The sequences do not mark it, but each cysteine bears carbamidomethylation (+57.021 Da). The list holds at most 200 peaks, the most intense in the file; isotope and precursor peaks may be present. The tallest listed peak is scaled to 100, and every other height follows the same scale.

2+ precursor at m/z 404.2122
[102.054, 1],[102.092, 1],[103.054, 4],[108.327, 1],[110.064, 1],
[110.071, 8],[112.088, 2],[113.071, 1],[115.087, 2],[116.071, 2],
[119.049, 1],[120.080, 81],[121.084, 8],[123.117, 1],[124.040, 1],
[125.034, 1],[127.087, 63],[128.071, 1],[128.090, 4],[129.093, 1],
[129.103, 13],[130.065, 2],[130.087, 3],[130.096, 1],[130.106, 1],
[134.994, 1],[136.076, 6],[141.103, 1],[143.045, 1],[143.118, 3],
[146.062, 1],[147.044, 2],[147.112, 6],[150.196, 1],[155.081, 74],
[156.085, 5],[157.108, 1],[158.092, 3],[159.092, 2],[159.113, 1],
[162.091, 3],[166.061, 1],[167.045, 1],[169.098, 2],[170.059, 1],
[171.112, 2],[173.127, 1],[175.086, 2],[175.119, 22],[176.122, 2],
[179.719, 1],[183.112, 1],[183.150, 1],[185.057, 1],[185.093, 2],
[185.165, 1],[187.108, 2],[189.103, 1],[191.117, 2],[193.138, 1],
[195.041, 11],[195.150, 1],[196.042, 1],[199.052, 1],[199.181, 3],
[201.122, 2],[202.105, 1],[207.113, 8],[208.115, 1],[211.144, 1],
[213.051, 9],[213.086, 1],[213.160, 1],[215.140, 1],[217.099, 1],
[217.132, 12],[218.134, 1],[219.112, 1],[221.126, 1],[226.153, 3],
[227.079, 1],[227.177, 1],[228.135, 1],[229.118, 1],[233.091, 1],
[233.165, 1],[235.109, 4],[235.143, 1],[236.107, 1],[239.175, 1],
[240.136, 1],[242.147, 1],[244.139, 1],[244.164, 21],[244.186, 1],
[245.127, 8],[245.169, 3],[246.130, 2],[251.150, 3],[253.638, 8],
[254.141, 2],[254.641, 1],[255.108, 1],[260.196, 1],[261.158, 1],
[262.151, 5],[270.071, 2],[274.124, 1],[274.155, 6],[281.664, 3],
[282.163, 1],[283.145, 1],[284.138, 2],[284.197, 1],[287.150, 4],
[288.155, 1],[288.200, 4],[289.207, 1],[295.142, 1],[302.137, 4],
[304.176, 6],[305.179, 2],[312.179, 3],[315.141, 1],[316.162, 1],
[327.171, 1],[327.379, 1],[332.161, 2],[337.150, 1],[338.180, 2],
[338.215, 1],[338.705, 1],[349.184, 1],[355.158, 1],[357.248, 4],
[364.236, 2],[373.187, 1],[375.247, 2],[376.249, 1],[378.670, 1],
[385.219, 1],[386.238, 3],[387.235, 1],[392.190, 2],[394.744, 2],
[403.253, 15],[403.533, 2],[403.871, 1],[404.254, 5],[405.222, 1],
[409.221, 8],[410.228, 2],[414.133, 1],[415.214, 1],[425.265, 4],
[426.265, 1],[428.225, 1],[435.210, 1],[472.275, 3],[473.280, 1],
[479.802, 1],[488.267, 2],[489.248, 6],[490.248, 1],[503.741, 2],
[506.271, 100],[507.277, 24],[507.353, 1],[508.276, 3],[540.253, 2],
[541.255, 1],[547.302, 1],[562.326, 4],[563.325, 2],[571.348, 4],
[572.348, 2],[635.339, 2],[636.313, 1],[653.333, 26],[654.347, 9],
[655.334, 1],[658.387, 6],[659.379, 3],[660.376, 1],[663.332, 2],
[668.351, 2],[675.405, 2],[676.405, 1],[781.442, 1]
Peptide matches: {"GPFPFSR": "99%"}
Explained intensity: 62%
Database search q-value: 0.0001
Order not shown by the fragments: G1-P2
Annotated peaks: 112.09 -> imm. R-17; 120.08 -> imm. F; 121.08 -> imm. F 13C; 127.09 -> a2; 128.09 -> a2 13C; 129.09 -> a2 13C2; 155.08 -> b2; 156.09 -> b2 13C; 157.11 -> y1-18; 158.09 -> y1-17; 175.12 -> y1; 176.12 -> y1 13C; 207.11 -> internal FS-28; 208.12 -> internal FS-28 13C; 235.11 -> internal FS; 244.14 -> y2-18; 245.13 -> y2-17; 246.13 -> y2-17 13C; 253.64 -> y4(2+); 254.14 -> y4(2+) 13C; 254.64 -> y4(2+) 13C2; 262.15 -> y2; 274.16 -> a3; 284.14 -> b3-18; 327.17 -> y5(2+); 332.16 -> internal PFS; 392.19 -> y3-17; 409.22 -> y3; 410.23 -> y3 13C; 488.27 -> y4-18; 489.25 -> y4-17; 490.25 -> y4-17 13C; 506.27 -> y4; 507.28 -> y4 13C; 508.28 -> y4 13C2; 635.34 -> y5-18; 636.31 -> y5-17; 653.33 -> y5

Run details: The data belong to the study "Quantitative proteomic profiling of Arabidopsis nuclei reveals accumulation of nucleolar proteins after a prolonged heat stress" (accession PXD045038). Biological source: Arabidopsis thaliana. The proteins were cleaved with trypsin. The mass spectrometer used for acquisition was Q Exactive Plus.